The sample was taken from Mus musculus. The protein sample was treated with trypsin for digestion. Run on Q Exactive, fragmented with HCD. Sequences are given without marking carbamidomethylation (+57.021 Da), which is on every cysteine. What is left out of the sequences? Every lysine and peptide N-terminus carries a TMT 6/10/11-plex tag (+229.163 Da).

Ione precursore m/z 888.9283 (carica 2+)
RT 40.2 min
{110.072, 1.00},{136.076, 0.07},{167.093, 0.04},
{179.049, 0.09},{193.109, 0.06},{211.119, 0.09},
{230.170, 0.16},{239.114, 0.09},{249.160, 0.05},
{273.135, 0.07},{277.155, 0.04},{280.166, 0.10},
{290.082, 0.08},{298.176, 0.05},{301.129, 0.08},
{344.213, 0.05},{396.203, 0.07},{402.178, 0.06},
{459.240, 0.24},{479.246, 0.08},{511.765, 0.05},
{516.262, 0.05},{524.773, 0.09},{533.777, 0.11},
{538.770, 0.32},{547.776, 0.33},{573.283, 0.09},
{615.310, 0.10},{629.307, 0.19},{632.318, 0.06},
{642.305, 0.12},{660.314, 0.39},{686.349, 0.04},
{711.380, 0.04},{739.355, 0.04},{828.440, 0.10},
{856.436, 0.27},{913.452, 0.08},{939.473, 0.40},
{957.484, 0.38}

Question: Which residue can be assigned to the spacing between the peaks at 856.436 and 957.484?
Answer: The gap equals 101.048 and corresponds to threonine (T), which has a residue mass of 101.048.

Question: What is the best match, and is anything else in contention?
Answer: NDGGSPVTHYIVEC
Reliability: 99%

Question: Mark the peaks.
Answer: y1 at 179.049, b1 at 344.213, b2 at 459.240, b3 at 516.262, b4 at 573.283, b5 at 660.314, b7 at 856.436, b8 at 957.484, b9++ at 547.776, b10++ at 629.307, y2-H2O at 290.082, b5-H2O at 642.305, b6-H2O at 739.355, b8-H2O at 939.473, b9-H2O++ at 538.770, a5 at 632.318, a7 at 828.440, TH-CO internal at 211.119, TH internal at 239.114, YI-CO internal at 249.160, HY-CO internal at 273.135, YI internal at 277.155, PVT-H2O internal at 280.166, PVT internal at 298.176, HY internal at 301.129, THY internal at 402.178, PVTHYI internal at 711.380, imm. H at 110.072, imm. Y at 136.076, tag ion at 230.170

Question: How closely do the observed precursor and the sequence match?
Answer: That is an error of +3.9 ppm, since the calculated m/z is 888.9248.

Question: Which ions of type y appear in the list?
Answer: y1.

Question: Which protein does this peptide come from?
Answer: Titin (Ttn, A2ASS6), residues 17826 to 17839.